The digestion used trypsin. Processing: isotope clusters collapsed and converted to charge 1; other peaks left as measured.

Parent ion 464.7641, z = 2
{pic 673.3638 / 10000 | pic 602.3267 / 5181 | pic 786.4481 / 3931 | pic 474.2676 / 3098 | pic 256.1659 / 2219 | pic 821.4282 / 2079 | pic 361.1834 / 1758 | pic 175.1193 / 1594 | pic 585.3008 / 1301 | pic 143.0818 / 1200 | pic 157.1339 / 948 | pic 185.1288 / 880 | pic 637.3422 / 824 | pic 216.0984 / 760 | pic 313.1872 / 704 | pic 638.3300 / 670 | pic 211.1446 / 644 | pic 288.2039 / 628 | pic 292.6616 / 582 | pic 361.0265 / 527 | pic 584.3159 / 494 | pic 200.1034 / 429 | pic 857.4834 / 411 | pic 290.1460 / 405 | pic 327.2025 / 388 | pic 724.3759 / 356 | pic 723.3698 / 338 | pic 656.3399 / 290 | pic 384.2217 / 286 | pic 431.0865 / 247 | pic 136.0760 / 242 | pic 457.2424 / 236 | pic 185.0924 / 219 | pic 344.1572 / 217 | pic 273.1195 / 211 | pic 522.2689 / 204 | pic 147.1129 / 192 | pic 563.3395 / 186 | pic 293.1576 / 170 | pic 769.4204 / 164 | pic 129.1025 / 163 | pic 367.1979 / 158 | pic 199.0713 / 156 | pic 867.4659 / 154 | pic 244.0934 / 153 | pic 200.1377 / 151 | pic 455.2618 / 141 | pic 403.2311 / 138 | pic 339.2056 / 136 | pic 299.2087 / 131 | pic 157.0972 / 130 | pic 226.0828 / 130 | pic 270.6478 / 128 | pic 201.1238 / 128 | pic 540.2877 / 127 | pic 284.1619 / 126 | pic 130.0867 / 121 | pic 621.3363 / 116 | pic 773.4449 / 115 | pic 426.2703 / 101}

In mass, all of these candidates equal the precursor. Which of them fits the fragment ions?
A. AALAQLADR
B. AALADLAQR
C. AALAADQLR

Candidate A: AALAQLADR. Number of matched b and y ions: 12 for A, 8 for B and 9 for C.

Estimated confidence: 99%
Fragment matches:
- y6, 673.3638
- y5, 602.3267
- y7, 786.4481
- y4, 474.2676
- b3, 256.1659
- y3, 361.1834
- y1, 175.1193
- y5-NH3, 585.3008
- b2, 143.0818
- int. AL-CO, 157.1339
- int. AL, 185.1288
- int. LAQ, 313.1872
- y5-H2O 2+, 292.6616
- y5-H2O, 584.3159
- int. AQ, 200.1034
- y8, 857.4834
- y2, 290.1460
- b4, 327.2025
- y6-NH3, 656.3399
- int. ALAQ, 384.2217
- y4-NH3, 457.2424
- y3-NH3, 344.1572
- y2-NH3, 273.1195
- y7-NH3, 769.4204
- b5, 455.2618
- a4, 299.2087
- int. LAQL, 426.2703